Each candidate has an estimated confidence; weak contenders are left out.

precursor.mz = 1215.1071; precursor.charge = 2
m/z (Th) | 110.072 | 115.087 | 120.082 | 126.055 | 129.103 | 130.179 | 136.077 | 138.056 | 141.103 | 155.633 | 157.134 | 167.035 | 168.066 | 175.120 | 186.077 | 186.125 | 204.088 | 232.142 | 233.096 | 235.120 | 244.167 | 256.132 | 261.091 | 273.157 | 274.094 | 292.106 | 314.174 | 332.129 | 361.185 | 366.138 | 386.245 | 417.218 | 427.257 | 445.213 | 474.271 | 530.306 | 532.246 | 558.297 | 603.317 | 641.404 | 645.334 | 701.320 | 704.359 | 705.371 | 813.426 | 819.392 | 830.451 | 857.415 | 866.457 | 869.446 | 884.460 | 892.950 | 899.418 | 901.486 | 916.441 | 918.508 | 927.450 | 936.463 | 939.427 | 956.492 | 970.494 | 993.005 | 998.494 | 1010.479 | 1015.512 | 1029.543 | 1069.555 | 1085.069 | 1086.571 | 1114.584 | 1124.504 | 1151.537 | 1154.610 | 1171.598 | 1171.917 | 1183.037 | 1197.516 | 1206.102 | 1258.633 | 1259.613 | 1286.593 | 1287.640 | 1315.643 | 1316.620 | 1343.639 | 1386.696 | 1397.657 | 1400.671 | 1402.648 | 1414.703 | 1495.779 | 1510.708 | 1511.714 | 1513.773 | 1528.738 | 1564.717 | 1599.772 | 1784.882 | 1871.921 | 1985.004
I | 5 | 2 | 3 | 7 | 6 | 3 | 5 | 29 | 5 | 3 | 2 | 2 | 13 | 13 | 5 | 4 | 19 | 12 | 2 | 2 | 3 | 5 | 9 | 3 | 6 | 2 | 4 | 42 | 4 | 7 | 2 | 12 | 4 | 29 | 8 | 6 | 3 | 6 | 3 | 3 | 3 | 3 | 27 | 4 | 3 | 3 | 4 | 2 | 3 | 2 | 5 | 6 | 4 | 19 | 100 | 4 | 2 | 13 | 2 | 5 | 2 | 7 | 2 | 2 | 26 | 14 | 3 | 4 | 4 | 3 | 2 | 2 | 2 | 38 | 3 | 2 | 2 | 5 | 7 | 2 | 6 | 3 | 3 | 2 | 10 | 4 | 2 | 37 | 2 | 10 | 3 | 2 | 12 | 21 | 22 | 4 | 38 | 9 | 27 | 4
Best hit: MEALISK(+57.02)AQGGDGVVPDTELEGR (confidence 90%)
Modified residues: carbamidomethylation on K7
Chemical formula: C101H169N29O38S
Monoisotopic mass: 2428.1904 Da
Precursor mass error: +3.8 ppm
Explained intensity: 75%
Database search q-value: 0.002
Order not fixed by the main ion series: M1-E2, G11-D12
Matched peaks:
175.120: y1
232.142: y2
361.185: y3
474.271: y4
603.317: y5
704.359: y6
819.392: y7
916.441: y8
1015.512: y9
1114.584: y10
1171.598: y11
1343.639: y13
1400.671: y14
1528.738: y15
1599.772: y16
1784.882: y17
892.950: y17^2
1871.921: y18
936.463: y18^2
1985.004: y19
993.005: y19^2
1085.069: y21^2
261.091: b2
332.129: b3
445.213: b4
558.297: b5
645.334: b6
830.451: b7
901.486: b8
1029.543: b9
1086.571: b10
1315.643: b13
1414.703: b14
1513.773: b15
899.418: y8-NH3
998.494: y9-NH3
1510.708: y15-H2O
1511.714: y15-NH3
927.450: y18-H2O^2
813.426: b7-NH3
884.460: b8-NH3
1495.779: b15-H2O
233.096: a2
417.218: a4
530.306: a5
1287.640: a13
1206.102: p-H2O^2
273.157: internal-SK(+57.02)
314.174: internal-EAL
386.245: internal-ISK(+57.02)
427.257: internal-EALI

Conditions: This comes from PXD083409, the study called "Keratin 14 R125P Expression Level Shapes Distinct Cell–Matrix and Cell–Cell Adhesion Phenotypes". Taxon: Homo sapiens. Experimental condition: material: integrin adhesion complexes from keratinocytes; time: 72 h culture; extract: DTBP-crosslinked integrin adhesion complex isolation, in-gel trypsin digestion. The digestion used trypsin. Measurements were performed with Q Exactive HF as the instrument.